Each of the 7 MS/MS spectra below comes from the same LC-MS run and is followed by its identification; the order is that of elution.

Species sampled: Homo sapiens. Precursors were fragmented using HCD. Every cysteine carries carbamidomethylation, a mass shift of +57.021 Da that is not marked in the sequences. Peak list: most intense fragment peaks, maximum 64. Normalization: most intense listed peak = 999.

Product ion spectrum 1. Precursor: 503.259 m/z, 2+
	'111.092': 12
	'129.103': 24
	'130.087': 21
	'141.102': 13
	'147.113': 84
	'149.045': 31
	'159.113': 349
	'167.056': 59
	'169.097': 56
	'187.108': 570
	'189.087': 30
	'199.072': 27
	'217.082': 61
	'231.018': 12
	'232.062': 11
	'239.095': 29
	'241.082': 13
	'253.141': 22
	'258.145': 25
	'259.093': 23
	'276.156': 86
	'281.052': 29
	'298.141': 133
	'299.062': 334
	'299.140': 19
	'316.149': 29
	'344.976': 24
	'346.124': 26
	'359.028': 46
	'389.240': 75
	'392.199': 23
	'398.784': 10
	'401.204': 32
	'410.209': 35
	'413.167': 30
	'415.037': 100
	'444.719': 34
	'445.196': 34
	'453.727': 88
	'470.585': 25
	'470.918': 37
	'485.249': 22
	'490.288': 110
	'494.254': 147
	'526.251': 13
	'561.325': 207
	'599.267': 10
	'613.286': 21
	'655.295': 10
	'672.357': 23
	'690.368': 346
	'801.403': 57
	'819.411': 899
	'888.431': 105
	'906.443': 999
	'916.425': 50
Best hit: VSEEATIEK
How sure: 99%
From protein: Mitochondrial Rho GTPase 2 (RHOT2, Q8IXI1)
Position in protein: 84-92
Fragment matches: 147.113: y1, 276.156: y2, 389.240: y3, 490.288: y4, 561.325: y5, 690.368: y6, 819.411: y7, 410.209: y7²⁺, 906.443: y8, 453.727: y8²⁺, 187.108: b2, 316.149: b3, 445.196: b4, 129.103: y1-H2O, 130.087: y1-NH3, 258.145: y2-H2O, 672.357: y6-H2O, 801.403: y7-H2O, 401.204: y7-H2O²⁺, 888.431: y8-H2O, 444.719: y8-H2O²⁺, 169.097: b2-H2O, 298.141: b3-H2O, 599.267: b6-H2O, 159.113: a2, 494.254: precursor-H2O²⁺, 189.087: int. SE-CO, 199.072: int. SE-H2O, 217.082: int. SE, 241.082: int. EE-H2O, 259.093: int. EE, 346.124: int. SEE

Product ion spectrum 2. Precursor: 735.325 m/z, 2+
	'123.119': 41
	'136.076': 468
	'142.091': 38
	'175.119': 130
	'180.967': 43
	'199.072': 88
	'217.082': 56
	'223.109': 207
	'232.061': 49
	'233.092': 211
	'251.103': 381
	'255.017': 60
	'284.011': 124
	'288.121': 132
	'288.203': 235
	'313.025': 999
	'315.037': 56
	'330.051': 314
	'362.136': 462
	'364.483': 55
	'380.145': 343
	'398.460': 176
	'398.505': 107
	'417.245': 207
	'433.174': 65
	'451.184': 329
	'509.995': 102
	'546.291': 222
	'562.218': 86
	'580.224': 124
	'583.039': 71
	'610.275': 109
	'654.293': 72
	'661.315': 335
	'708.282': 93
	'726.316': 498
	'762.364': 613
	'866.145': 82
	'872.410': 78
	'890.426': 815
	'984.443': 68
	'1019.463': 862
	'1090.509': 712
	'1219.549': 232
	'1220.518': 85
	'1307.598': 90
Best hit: YSEAEQTDEELR
How sure: 99%
From protein: Mitochondrial Rho GTPase 2 (RHOT2, Q8IXI1)
Position in protein: 58-69
Fragment matches: 175.119: y1, 288.203: y2, 417.245: y3, 546.291: y4, 661.315: y5, 762.364: y6, 890.426: y7, 1019.463: y8, 1090.509: y9, 1219.549: y10, 610.275: y10²⁺, 251.103: b2, 380.145: b3, 451.184: b4, 580.224: b5, 708.282: b6, 872.410: y7-H2O, 233.092: b2-H2O, 362.136: b3-H2O, 433.174: b4-H2O, 562.218: b5-H2O, 223.109: a2, 726.316: precursor-H2O²⁺, 199.072: int. SE-H2O, 217.082: int. SE, 288.121: int. SEA, 136.076: Y immonium

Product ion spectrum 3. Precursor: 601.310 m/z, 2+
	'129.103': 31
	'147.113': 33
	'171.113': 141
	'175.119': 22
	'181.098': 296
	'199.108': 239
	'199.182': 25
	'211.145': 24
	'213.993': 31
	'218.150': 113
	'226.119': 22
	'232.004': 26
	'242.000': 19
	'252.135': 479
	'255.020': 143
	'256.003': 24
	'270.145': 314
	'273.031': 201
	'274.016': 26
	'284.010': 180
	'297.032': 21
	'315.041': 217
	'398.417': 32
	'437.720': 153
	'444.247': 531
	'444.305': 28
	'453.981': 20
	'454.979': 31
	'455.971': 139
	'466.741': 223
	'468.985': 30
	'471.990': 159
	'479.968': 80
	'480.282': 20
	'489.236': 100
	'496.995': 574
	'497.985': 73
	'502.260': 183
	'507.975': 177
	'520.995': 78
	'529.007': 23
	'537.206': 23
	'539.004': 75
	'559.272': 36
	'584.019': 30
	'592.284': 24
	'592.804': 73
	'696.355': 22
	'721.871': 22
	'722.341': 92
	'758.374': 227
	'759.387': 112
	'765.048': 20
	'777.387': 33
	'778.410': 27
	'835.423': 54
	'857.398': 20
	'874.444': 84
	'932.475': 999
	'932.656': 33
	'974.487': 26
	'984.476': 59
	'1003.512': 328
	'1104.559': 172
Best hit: PTAPLYDPEAK
How sure: 99%
From protein: Mitochondrial Rho GTPase 2 (RHOT2, Q8IXI1)
Position in protein: 169-179
Fragment matches: 147.113: y1, 218.150: y2, 444.247: y4, 559.272: y5, 722.341: y6, 835.423: y7, 932.475: y8, 466.741: y8²⁺, 1003.512: y9, 502.260: y9²⁺, 1104.559: y10, 199.108: b2, 270.145: b3, 480.282: b5, 758.374: b7, 984.476: b9, 129.103: y1-H2O, 181.098: b2-H2O, 252.135: b3-H2O, 171.113: a2, 211.145: int. PL, 489.236: int. PLYD

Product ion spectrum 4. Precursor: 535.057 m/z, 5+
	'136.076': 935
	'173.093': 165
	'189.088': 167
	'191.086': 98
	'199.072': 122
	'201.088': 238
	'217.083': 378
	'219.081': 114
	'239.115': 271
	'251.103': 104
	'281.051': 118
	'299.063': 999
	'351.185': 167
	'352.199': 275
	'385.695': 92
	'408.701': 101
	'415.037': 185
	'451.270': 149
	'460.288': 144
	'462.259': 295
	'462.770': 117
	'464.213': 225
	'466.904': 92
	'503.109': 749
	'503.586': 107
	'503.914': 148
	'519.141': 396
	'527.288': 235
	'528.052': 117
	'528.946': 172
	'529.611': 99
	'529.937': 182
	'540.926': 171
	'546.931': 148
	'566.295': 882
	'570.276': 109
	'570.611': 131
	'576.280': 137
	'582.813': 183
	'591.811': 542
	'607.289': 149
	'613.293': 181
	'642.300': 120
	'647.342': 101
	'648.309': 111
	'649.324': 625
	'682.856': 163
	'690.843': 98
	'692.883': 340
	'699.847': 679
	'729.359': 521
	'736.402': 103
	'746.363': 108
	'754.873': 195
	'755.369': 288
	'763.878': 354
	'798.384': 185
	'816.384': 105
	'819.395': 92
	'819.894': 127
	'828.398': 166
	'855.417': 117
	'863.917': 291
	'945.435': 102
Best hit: THIVDYSEAEQTDEELREEIHK
How sure: 99%
From protein: Mitochondrial Rho GTPase 2 (RHOT2, Q8IXI1)
Position in protein: 53-74
Fragment matches: 462.770: y7²⁺, 527.288: y8²⁺, 591.811: y9²⁺, 649.324: y10²⁺, 699.847: y11²⁺, 466.904: y11³⁺, 763.878: y12²⁺, 828.398: y13²⁺, 863.917: y14²⁺, 576.280: y14³⁺, 648.309: y16³⁺, 239.115: b2, 352.199: b3, 451.270: b4, 566.295: b5, 729.359: b6, 816.384: b7, 408.701: b7²⁺, 945.435: b8, 690.843: y11-H2O²⁺, 754.873: y12-H2O²⁺, 755.369: y12-NH3²⁺, 819.395: y13-H2O²⁺, 819.894: y13-NH3²⁺, 798.384: b7-H2O, 464.213: b8-H2O²⁺, 173.093: int. EA-CO, 189.088: int. SE-CO, 199.072: int. SE-H2O, 201.088: int. EA, 217.083: int. SE, 251.103: int. YS, 136.076: Y immonium

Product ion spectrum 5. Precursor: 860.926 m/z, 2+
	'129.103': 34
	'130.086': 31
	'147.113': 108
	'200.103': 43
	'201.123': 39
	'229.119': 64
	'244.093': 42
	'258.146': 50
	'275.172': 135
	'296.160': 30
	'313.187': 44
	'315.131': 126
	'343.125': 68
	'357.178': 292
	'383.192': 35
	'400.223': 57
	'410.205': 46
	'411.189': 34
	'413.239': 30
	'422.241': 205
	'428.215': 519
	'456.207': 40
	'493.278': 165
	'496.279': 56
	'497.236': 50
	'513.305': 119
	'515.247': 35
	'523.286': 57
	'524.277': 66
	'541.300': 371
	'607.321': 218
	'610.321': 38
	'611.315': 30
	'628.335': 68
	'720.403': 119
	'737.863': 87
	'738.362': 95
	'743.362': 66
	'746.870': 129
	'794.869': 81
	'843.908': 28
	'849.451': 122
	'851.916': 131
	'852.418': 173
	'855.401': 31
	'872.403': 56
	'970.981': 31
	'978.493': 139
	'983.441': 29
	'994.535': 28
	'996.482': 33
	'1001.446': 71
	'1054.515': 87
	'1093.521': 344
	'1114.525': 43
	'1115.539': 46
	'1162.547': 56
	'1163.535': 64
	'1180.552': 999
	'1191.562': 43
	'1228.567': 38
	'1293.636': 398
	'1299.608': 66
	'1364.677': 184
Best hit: LDQALSDEELNAFQK
How sure: 99%
From protein: Mitochondrial Rho GTPase 2 (RHOT2, Q8IXI1)
Position in protein: 200-214
Fragment matches: 147.113: y1, 275.172: y2, 422.241: y3, 493.278: y4, 607.321: y5, 720.403: y6, 849.451: y7, 978.493: y8, 1093.521: y9, 1180.552: y10, 1293.636: y11, 1364.677: y12, 746.870: y13²⁺, 229.119: b2, 357.178: b3, 428.215: b4, 541.300: b5, 628.335: b6, 743.362: b7, 872.403: b8, 1001.446: b9, 1114.525: b10, 1228.567: b11, 1299.608: b12, 129.103: y1-H2O, 130.086: y1-NH3, 258.146: y2-NH3, 1162.547: y10-H2O, 1163.535: y10-NH3, 737.863: y13-H2O²⁺, 738.362: y13-NH3²⁺, 410.205: b4-H2O, 411.189: b4-NH3, 523.286: b5-H2O, 524.277: b5-NH3, 610.321: b6-H2O, 983.441: b9-H2O, 201.123: a2, 400.223: a4, 513.305: a5, 851.916: precursor-H2O²⁺, 852.418: precursor-NH3²⁺, 200.103: int. QA, 244.093: int. DQ, 313.187: int. QAL, 315.131: int. DQA

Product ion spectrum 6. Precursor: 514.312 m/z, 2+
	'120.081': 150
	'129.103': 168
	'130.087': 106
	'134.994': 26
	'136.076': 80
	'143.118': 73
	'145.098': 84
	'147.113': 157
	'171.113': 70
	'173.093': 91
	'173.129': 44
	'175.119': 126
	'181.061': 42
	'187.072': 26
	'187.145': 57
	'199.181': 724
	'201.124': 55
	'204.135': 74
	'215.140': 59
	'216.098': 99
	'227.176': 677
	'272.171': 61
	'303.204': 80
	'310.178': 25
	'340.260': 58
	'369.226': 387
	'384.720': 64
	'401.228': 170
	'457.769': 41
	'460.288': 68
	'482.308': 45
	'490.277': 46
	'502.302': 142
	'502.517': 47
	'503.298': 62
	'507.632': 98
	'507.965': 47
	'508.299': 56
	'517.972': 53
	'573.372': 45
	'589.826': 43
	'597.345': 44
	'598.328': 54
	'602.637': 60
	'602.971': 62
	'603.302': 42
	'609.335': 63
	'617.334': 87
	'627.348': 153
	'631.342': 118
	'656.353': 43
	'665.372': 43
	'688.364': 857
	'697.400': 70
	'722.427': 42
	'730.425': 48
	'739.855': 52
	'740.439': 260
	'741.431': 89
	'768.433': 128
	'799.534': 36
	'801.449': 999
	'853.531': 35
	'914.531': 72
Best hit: LLLGEAQVGK
How sure: 99%
From protein: Mitochondrial Rho GTPase 2 (RHOT2, Q8IXI1)
Position in protein: 8-17
Fragment matches: 147.113: y1, 204.135: y2, 303.204: y3, 502.302: y5, 631.342: y6, 688.364: y7, 801.449: y8, 401.228: y8²⁺, 914.531: y9, 457.769: y9²⁺, 227.176: b2, 340.260: b3, 129.103: y1-H2O, 130.087: y1-NH3, 199.181: a2, 143.118: int. LG-CO, 171.113: int. LG, 187.072: int. GE

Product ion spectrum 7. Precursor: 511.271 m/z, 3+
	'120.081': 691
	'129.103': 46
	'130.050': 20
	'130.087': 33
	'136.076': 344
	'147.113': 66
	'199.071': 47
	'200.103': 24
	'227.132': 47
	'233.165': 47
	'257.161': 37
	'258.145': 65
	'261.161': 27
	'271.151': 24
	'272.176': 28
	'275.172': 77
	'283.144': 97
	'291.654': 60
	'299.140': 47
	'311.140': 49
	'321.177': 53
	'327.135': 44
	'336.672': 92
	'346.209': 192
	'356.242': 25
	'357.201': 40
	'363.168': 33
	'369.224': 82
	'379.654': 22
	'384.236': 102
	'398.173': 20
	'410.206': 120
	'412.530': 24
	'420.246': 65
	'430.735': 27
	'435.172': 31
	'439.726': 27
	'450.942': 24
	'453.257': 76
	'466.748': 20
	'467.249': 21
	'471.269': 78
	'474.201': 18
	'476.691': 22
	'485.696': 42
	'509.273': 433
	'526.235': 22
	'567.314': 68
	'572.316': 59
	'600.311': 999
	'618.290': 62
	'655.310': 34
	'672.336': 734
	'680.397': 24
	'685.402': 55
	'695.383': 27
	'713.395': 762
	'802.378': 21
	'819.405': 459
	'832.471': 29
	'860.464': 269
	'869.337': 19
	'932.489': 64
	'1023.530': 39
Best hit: RNISELFYYAQK
How sure: 99%
From protein: Mitochondrial Rho GTPase 2 (RHOT2, Q8IXI1)
Position in protein: 153-164
Fragment matches: 147.113: y1, 275.172: y2, 346.209: y3, 509.273: y4, 672.336: y5, 336.672: y5²⁺, 819.405: y6, 410.206: y6²⁺, 932.489: y7, 466.748: y7²⁺, 271.151: b2, 384.236: b3, 471.269: b4, 600.311: b5, 713.395: b6, 357.201: b6²⁺, 860.464: b7, 430.735: b7²⁺, 1023.530: b8, 129.103: y1-H2O, 130.087: y1-NH3, 257.161: y2-H2O, 258.145: y2-NH3, 655.310: y5-NH3, 802.378: y6-NH3, 453.257: b4-H2O, 227.132: b4-H2O²⁺, 291.654: b5-H2O²⁺, 695.383: b6-H2O, 356.242: a3, 572.316: a5, 685.402: a6, 832.471: a7, 200.103: int. AQ, 233.165: int. LF-CO, 261.161: int. LF, 283.144: int. FY-CO, 299.140: int. YY-CO, 311.140: int. FY, 327.135: int. YY, 363.168: int. YAQ, 398.173: int. YYA, 474.201: int. FYY, 120.081: F immonium, 136.076: Y immonium, 467.249: y7²⁺ M+1